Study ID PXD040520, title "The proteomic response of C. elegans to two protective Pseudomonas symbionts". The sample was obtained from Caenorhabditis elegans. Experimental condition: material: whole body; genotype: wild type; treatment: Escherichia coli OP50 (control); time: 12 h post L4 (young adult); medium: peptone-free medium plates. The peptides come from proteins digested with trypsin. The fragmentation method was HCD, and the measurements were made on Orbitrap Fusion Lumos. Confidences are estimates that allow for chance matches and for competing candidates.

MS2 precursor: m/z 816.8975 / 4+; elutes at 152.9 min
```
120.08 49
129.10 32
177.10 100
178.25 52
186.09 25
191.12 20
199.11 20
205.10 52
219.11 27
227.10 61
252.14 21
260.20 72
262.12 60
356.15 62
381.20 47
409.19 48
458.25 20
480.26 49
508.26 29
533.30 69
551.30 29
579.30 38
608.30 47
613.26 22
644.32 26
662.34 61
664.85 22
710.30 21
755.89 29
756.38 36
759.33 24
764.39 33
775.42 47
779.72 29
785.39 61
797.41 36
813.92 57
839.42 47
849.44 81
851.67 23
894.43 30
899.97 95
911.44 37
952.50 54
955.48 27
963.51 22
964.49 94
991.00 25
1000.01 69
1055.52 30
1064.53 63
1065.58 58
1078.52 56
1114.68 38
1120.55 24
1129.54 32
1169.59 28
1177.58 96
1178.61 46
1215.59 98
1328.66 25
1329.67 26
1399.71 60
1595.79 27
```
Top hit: GFGFVAFANPEEAETAVQALHDSTIEGTDLK
Assignment confidence: almost certain
Molecular formula: C145H218N36O50
Calculated monoisotopic mass: 3263.5623 Da
Matched intensity: 79%
Neutral mass: 3263.561 Da
Fragment matches: 120.08 (imm(F)); 129.10 (y1-H2O+); 177.10 (a2+); 186.09 (internal-AN); 191.12 (internal-AF-CO); 199.11 (internal-PE-CO); 205.10 (b2+); 219.11 (internal-AF); 227.10 (internal-PE); 260.20 (y2+); 262.12 (b3+); 356.15 (internal-PEE); 381.20 (a4+); 409.19 (b4+); 480.26 (a5+); 508.26 (b5+); 533.30 (y5+); 551.30 (a6+); 579.30 (b6+); 608.30 (y11++); 644.32 (y6-H2O+); 662.34 (y6+); 664.85 (y12++); 755.89 (y14-NH3++); 756.38 (y14-NH3++ iso1); 764.39 (y14++); 775.42 (y7+); 785.39 (y22+++); 797.41 (b8+); 813.92 (y15++); 849.44 (y16++); 894.43 (b9-NH3+); 899.97 (y17++); 911.44 (b9+); 955.48 (y18-H2O++); 963.51 (y9+); 964.49 (y18++); 991.00 (y19-H2O++); 1000.01 (y19++); 1055.52 (y20-H2O++); 1064.53 (y20++); 1078.52 (y10+); 1120.55 (y21-NH3++); 1177.58 (y22++); 1215.59 (y11+); 1399.71 (y13+)